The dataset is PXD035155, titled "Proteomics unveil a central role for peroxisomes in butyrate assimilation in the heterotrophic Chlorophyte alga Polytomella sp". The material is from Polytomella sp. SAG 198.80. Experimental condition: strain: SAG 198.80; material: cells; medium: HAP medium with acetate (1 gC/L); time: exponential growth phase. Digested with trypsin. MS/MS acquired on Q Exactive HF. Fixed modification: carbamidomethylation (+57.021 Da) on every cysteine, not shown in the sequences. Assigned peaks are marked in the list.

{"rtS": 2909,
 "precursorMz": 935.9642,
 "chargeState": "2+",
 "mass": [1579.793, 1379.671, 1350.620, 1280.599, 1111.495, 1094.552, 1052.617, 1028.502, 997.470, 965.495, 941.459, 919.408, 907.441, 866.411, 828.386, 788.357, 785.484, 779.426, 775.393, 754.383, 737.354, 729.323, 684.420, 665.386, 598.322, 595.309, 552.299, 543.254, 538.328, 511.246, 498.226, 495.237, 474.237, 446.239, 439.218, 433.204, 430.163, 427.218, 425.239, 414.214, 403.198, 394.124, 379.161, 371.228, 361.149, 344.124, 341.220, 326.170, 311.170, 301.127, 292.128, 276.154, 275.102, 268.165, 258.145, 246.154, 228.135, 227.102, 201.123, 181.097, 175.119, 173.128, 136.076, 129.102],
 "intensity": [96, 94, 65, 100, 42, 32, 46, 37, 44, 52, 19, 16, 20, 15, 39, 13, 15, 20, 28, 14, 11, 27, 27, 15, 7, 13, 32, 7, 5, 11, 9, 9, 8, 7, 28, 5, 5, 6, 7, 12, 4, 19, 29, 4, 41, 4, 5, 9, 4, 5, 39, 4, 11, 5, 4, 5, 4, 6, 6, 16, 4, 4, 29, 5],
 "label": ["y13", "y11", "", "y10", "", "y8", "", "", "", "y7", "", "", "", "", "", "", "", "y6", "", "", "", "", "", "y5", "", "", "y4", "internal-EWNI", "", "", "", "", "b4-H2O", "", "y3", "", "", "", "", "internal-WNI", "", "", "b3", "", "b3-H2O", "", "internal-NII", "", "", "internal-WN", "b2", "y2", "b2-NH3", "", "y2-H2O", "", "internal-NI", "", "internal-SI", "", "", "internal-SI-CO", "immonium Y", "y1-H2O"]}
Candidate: YQSIVDAEWNIIYEK (high, 99%)
Modified residues: none
Formula: C87H127N19O27
Intensity explained: 52%
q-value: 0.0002
From protein: T-complex protein 1 subunit eta (PPAR00522_LOCUS4952, A0A7S0UPR3)
Residues: 269-283
Measured neutral mass: 1869.914 Da